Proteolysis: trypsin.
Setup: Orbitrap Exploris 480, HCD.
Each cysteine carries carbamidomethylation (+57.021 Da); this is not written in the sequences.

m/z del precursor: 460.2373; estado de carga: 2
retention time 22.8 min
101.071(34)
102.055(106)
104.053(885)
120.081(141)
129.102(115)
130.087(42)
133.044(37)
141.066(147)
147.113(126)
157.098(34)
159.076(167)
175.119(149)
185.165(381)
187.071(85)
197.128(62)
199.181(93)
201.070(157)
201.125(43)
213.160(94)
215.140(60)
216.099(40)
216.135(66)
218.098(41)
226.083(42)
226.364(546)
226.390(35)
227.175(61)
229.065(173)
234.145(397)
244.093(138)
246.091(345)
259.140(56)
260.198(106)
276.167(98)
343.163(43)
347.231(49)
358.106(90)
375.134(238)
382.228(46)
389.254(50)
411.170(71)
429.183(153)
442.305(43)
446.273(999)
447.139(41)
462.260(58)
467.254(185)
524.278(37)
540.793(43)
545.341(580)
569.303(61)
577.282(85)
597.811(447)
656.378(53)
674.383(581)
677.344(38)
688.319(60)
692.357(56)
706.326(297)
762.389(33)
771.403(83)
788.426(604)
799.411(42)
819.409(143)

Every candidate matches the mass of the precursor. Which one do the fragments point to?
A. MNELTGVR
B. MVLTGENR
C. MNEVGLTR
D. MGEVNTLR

MNEVGLTR, candidate C. b and y ions that find a matching peak: 6 for A, 2 for B, 9 for C and 3 for D.

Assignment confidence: near certain
Interpreted peaks:
175.119: y(1)
276.167: y(2)
389.254: y(3)
446.273: y(4)
545.341: y(5)
674.383: y(6)
788.426: y(7)
246.091: b(2)
375.134: b(3)
259.140: y(2)-NH3
656.378: y(6)-H2O
771.403: y(7)-NH3
229.065: b(2)-NH3
358.106: b(3)-NH3
218.098: a(2)
129.102: VG-CO internal
157.098: VG internal
197.128: LT-H2O internal
215.140: LT internal
216.099: NE-CO internal
226.083: NE-H2O internal
244.093: NE internal
343.163: NEV internal
102.055: immonium E
104.053: immonium M